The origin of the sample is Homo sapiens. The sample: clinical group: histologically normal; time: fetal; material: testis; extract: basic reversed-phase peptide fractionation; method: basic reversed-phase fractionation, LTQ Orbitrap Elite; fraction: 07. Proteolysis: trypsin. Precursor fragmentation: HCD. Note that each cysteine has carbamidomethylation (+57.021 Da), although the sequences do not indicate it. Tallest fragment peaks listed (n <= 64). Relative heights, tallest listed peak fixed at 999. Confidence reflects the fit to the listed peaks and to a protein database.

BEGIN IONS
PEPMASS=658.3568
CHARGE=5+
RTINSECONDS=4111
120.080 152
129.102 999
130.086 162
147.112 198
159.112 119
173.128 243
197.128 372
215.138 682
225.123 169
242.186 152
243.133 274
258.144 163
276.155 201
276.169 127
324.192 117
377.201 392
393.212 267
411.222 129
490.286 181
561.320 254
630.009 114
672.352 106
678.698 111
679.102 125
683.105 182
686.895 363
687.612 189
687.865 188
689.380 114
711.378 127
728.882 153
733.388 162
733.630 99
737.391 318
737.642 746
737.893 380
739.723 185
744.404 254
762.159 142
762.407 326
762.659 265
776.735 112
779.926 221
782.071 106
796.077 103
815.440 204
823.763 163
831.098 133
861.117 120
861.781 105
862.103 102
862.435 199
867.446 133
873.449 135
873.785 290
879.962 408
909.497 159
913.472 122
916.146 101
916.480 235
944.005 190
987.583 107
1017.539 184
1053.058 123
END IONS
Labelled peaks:
147.112  y1 +K
276.155  y2 +E
377.201  y3 +T
490.286  y4 +L
561.320  y5 +A
689.380  y6 +Q
686.895  y12^2
744.404  y13^2 +D
779.926  y14^2 +A
815.440  y15^2 +A
879.962  y16^2 +E
944.005  y17^2 +K
1017.539  y18^2 +F
678.698  y18^3
1053.058  y19^2 +A
873.449  y23^3
916.146  y24^3 +K
243.133  b2 +EL
129.102  y1-H2O
130.086  y1-NH3
258.144  y2-H2O
672.352  y6-NH3
225.123  b2-H2O
324.192  b3-H2O
411.222  b4-H2O
909.497  b8-H2O
215.138  a2
242.186  internal LK
276.169  internal FK
120.080  Imm-F
873.785  y23^3 iso1
916.480  y24^3 iso1
Putative peptide: ELVSLKQEQQAFKEAADTERLALQALTEK
Probability: 99%
Other candidates: nothing close
Chemical formula: C143H239N39O49 | Calculated monoisotopic mass: 3286.7409 Da | Share of listed intensity explained: 55% | Bond coverage: 17 of 28 | Organism: Homo sapiens